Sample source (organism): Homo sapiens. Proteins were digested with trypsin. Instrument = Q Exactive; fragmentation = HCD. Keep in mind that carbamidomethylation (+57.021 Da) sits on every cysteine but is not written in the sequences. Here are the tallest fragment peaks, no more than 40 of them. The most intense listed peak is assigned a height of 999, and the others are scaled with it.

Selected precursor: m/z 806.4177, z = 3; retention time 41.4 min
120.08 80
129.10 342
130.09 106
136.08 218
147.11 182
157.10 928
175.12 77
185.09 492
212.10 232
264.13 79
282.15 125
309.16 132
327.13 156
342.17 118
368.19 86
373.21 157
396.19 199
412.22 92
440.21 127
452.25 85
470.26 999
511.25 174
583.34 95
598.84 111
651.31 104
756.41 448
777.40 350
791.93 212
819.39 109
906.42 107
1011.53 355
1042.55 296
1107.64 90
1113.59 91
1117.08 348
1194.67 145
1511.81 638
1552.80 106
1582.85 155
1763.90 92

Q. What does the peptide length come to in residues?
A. Length: 23 residues.

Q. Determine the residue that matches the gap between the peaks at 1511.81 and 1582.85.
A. The separation is 71.04, consistent with alanine (A) at residue mass 71.04.

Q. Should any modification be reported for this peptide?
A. The answer is no.

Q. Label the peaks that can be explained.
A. 147.11: y1 +K | 373.21: y3 +PE | 470.26: y4 +P | 583.34: y5 +I | 1107.64: y10 | 1194.67: y11 +S | 1511.81: y14 +PGY | 756.41: y14++ | 1582.85: y15 +A | 791.93: y15++ | 1011.53: y19++ | 1117.08: y21++ +PN | 777.40: y22+++ +P | 185.09: b2 +SP | 282.15: b3 +P | 396.19: b4 +N | 906.42: b9 | 129.10: y1-H2O | 130.09: y1-NH3 | 452.25: y4-H2O | 264.13: b3-H2O | 157.10: a2 | 368.19: a4 | 212.10: internal PN | 309.16: internal PPN | 327.13: internal NPD | 440.21: internal PDNI | 511.25: internal PDNIA | 651.31: internal PNPDNI | 136.08: Imm-Y

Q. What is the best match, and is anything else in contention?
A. SPPNPDNIAPGYSGPLKEIPPEK
ID confidence: 0.99